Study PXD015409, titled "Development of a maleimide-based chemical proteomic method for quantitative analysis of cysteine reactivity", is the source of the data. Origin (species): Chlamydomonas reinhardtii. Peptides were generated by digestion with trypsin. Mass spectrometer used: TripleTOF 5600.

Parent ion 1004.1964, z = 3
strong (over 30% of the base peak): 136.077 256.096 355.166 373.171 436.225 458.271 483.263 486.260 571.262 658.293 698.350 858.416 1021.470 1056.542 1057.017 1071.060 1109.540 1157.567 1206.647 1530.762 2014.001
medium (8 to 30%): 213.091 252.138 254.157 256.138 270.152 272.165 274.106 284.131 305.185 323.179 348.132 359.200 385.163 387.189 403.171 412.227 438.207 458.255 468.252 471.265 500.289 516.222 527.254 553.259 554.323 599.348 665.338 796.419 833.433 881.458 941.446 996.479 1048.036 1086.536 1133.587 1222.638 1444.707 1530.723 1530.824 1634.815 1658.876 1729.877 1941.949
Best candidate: VDTGILGVDPATAAAKPYIASMGIYVMSAK, probability 90%
PTMs: none | Elemental formula: C135H220N32O41S2 | Theoretical neutral mass: 3009.5555 Da | Intensity explained: 30% | Bonds covered: 12 of 29 | From protein: Glucose-1-phosphate adenylyltransferase (STA6, Q9LLL6) | Precursor neutral mass: 3009.567 Da | Stretches of unproven order: V1-G4, G7-D9, P10-A14, P17-I19, S21-I24, Y25-V26, S28-K30
Ion assignments:
136.077 Imm-Y
274.106 DTG internal
305.185 y3
355.166 b4-H2O
373.171 b4
387.189 DTGI internal
436.225 y4
468.252 b5-H2O
486.260 b5
599.348 b6
698.350 y6
1071.060 y21++
1086.536 y10
1157.567 y11
1530.762 y14
1658.876 y15
1729.877 y16